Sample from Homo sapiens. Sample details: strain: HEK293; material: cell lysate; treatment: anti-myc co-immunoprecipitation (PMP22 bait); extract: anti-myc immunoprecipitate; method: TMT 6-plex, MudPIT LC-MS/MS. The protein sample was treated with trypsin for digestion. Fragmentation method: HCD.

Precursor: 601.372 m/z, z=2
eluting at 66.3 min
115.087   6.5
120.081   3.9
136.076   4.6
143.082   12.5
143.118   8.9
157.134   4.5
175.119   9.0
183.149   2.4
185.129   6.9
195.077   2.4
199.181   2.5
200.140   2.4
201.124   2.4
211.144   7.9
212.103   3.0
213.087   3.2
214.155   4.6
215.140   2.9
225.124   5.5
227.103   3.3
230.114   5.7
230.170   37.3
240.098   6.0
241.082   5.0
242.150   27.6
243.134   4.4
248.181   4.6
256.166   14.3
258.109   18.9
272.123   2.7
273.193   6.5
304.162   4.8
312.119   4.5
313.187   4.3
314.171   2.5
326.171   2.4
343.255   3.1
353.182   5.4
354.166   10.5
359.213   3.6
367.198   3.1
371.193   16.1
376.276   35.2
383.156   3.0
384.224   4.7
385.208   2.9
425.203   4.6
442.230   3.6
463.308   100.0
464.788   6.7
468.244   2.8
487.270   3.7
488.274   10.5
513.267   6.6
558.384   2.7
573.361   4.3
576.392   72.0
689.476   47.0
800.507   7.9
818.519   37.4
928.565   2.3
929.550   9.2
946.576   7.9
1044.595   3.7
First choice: AALQELLSK(+229.16)
Assignment confidence: confident
Chemical formula: C51[13C]4H97N12[15N]O16
Calculated mass: 1200.7281 Da
Intensity explained: 79%
Backbone bonds with an ion: 7 of 8
Source protein: Small ribosomal subunit protein eS25 (RPS25, P62851)
Organism: Homo sapiens
Residues the ladder does not order: none
Explained peaks:
y1	376.276
y2	463.308
y3	576.392
y4	689.476
y5	818.519
y6	946.576
b2	143.082
b3	256.166
b4	384.224
b5	513.267
y3-18	558.384
y5-18	800.507
y6-18	928.565
y6-17	929.550
y6-18(2+)	464.788
b4-17	367.198
a2	115.087
int. AL-28	157.134
int. AL	185.129
int. LS	201.124
int. LQ-28	214.155
int. EL-28	215.140
int. EL-18	225.124
int. QE-28	230.114
int. QE-18	240.098
int. LQ	242.150
int. EL	243.134
int. QE	258.109
int. ALQ	313.187
int. LQE-18	353.182
int. LQE	371.193
int. ALQE	442.230
tag ion	230.170